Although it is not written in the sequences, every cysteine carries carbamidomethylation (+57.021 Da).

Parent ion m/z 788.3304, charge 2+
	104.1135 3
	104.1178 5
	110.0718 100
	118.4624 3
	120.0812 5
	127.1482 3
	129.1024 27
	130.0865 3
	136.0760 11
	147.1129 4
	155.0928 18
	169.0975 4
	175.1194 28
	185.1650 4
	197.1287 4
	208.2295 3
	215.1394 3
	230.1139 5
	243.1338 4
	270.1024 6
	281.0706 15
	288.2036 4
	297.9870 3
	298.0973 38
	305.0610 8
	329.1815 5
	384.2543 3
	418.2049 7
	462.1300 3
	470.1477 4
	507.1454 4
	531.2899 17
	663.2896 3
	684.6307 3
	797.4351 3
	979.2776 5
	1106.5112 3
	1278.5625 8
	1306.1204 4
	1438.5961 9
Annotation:
* 175.1194 = y1 +R
* 418.2049 = y4 +GGE
* 531.2899 = y5 +I
* 1106.5112 = y10
* 1278.5625 = y12 +GD
* 1438.5961 = y13 +C
* 298.0973 = b2 +HC
* 470.1477 = b4 +GD
* 270.1024 = a2
* 462.1300 = internal CGDE
* 110.0718 = imm(H)
Proposed peptide: HCGDESMLDIGGER 0.90
Mods: only the fixed ones
Molecular formula: C61H98N20O25S2
Species: Mus musculus
Neutral mass: 1574.646 Da
Cleavage: one end was not made by the enzyme
Residues the ladder does not order: G3-D4, E5-D9, G11-E13

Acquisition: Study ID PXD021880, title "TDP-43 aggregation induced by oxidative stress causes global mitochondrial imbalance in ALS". Sample from Mus musculus. Protein digestion was performed with trypsin. What were the spectra measured on? Q Exactive HF. Processing: isotope clusters collapsed and converted to charge 1; other peaks left as measured.